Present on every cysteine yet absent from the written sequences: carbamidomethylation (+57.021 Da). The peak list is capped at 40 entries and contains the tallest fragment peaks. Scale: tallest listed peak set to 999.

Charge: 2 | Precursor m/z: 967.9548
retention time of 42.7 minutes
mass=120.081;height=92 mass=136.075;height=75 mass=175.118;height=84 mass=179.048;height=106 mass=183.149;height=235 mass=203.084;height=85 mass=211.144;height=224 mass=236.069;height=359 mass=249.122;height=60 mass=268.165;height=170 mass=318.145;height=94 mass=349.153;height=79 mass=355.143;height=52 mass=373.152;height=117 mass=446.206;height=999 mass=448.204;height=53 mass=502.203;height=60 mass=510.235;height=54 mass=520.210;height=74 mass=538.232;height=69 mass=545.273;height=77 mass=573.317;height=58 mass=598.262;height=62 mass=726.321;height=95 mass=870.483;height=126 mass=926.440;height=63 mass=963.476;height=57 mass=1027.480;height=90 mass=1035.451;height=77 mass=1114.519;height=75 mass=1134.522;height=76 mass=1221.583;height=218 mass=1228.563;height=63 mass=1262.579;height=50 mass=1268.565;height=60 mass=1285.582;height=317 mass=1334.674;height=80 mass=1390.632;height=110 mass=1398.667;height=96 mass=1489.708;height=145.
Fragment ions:
y1 +C	179.05
y2 +G	236.07
y3 +L	349.15
y4 +P	446.21
y5 +V	545.27
b10	1035.45
b11 +V	1134.52
b13 +GA	1262.58
b14 +Q	1390.63
b15 +V	1489.71
internal PL-CO	183.15
internal PL	211.14
internal PLG	268.17
imm. F	120.08
imm. Y	136.08
Possible identities:
  ESSFYGGHGIVGAQVPLGC, 90%
Molecular formula: C85H127N23O27S
Intensity explained: 56%
Bond coverage: 8 of 18
Termini: one end was not made by the enzyme
Residues the ladder does not order: E1-I10, G12-A13

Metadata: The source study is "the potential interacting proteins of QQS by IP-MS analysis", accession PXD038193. The sample analysed here came from Arabidopsis thaliana. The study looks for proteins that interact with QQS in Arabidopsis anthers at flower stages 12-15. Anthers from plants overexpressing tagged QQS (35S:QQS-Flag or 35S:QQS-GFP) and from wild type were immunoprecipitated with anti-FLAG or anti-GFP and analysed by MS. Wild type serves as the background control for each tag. Sample conditions: material: anthers; time: flower stage 12-15; genotype: QQS overexpression (35S:QQS-Flag); extract: anti-FLAG immunoprecipitation. Proteins were proteolysed with trypsin. The mass spectrometer used was LTQ, with HCD as the fragmentation method.